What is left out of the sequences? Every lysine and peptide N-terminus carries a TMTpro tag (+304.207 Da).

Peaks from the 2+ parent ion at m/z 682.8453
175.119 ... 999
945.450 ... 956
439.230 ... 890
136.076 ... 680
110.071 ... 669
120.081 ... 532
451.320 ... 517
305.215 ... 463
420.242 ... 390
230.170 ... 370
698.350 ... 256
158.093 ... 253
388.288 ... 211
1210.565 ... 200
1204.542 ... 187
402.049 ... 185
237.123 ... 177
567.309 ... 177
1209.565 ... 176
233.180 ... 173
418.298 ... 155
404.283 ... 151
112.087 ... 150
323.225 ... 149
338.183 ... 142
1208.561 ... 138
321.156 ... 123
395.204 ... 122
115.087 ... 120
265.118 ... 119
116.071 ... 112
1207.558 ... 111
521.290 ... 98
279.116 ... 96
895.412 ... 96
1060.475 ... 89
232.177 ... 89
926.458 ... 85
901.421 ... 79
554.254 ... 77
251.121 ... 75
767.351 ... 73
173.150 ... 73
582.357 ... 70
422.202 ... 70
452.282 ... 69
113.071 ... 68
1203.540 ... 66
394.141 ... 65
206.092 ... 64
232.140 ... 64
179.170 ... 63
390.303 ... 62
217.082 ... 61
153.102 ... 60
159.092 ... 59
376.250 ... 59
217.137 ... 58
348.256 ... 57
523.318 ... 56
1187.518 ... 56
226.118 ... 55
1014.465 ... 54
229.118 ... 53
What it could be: {"N[+0.9840]FMIDTYR": "confident"}
Chemical formula: C55[13C]7H94N12[15N]2O18S | Calculated mass: 1363.6767 Da | Error: -0.5 ppm | Matched intensity: 56% | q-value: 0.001 | Measured neutral mass: 1363.676 Da | Order taken from the database: none
Assignments:
| m/z | ion |
|---|---|
| 175.119 | y(1) |
| 945.450 | y(7) |
| 439.230 | y(3) |
| 136.076 | Imm-Y |
| 120.081 | Imm-F |
| 305.215 | cleaved tag |
| 420.242 | b(1) |
| 698.350 | b(3) |
| 158.093 | y(1)-NH3 |
| 237.123 | TY-CO internal |
| 567.309 | b(2) |
| 112.087 | Imm-R-NH3 |
| 338.183 | y(2) |
| 321.156 | y(2)-NH3 |
| 265.118 | TY internal |
| 279.116 | FM internal |
| 926.458 | b(5) |
| 554.254 | y(4) |
| 251.121 | FM-CO internal |
| 422.202 | y(3)-NH3 |
| 217.082 | DT internal |
| 229.118 | ID internal |

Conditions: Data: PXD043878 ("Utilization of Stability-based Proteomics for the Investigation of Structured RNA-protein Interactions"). Organism: Homo sapiens. Recorded for this sample: strain: LNCaP; material: nuclear lysate. Protein digestion was performed with trypsin. These are HCD spectra acquired on Orbitrap Exploris 480.